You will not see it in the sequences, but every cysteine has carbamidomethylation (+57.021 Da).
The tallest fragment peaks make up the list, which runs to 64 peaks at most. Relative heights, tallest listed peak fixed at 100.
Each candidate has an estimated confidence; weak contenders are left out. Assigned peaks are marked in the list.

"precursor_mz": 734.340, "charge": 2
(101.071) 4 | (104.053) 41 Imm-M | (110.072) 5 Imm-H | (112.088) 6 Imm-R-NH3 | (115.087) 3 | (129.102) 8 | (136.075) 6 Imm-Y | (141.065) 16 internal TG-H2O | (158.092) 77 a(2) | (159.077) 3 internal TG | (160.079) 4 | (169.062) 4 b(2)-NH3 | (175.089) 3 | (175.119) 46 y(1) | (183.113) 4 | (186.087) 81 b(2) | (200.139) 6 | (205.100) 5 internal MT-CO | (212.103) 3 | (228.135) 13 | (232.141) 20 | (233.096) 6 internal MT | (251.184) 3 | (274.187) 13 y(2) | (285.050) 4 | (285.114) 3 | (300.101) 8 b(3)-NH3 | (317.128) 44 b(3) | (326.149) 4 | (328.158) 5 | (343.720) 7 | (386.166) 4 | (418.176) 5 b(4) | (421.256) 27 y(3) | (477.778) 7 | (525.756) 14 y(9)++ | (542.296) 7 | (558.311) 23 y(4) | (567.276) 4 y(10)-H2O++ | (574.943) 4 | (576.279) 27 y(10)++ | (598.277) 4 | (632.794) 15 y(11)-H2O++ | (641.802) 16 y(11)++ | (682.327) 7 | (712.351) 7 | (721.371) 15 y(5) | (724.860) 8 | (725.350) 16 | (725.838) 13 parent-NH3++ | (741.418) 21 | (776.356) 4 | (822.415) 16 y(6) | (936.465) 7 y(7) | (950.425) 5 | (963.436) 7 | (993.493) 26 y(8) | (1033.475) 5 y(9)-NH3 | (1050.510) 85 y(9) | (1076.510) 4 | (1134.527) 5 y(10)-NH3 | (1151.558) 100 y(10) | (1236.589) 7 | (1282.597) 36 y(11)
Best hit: NAMTGGNTYHFVR (very likely)
Modifications: none | Molecular formula: C63H94N20O19S | Theoretical neutral mass: 1466.6725 Da | Explained intensity: 80% | Bonds covered: 11 of 12 | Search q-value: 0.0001 | From protein: Pyrophosphate--fructose 6-phosphate 1-phosphotransferase (TGGT1_226960, A0A125YKV5) | Position in protein: 295-307 | Species: Toxoplasma gondii | Precursor neutral mass: 1466.665 Da

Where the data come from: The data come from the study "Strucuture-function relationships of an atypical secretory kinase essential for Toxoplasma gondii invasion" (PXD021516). In terms of species, the sample is from Toxoplasma gondii GT1. Proteins were proteolysed with trypsin. Spectra from Q Exactive Plus.